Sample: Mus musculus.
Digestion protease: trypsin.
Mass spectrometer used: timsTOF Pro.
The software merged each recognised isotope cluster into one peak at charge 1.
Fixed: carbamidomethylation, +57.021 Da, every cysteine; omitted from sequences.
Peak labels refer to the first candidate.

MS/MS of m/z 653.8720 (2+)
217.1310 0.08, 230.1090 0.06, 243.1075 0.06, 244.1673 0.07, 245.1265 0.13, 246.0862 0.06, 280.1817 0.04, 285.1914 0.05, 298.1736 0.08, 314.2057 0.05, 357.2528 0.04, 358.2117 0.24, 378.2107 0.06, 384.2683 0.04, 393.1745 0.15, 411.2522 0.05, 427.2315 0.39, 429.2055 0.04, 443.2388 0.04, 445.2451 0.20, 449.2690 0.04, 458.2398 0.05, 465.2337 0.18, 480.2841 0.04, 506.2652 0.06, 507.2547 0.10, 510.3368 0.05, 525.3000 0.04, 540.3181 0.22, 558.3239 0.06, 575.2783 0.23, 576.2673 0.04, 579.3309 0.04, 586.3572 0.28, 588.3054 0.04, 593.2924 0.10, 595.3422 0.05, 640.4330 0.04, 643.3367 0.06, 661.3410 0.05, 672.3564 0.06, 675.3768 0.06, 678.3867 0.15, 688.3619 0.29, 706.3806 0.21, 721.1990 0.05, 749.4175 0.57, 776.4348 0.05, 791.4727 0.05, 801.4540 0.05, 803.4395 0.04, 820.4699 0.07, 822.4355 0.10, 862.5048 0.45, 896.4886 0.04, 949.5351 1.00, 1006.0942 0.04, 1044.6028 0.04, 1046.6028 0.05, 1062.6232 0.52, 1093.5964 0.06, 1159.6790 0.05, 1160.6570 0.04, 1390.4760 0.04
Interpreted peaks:
244.1673 y2
357.2528 y3
586.3572 y5
749.4175 y6
862.5048 y7
949.5351 y8
1062.6232 y9
245.1265 b2
358.2117 b3
445.2451 b4
558.3239 b5
822.4355 b7
1160.6570 b10
1044.6028 y9-H2O
427.2315 b4-H2O
540.3181 b5-H2O
217.1310 a2
314.2057 internal LSL
393.1745 internal YTQ
465.2337 internal SLYT
506.2652 internal LYTQ
Matches:
1. [Delta:H(2)C(2)]-FALSLYTQLPK	likely
Neutral mass: 1305.729 Da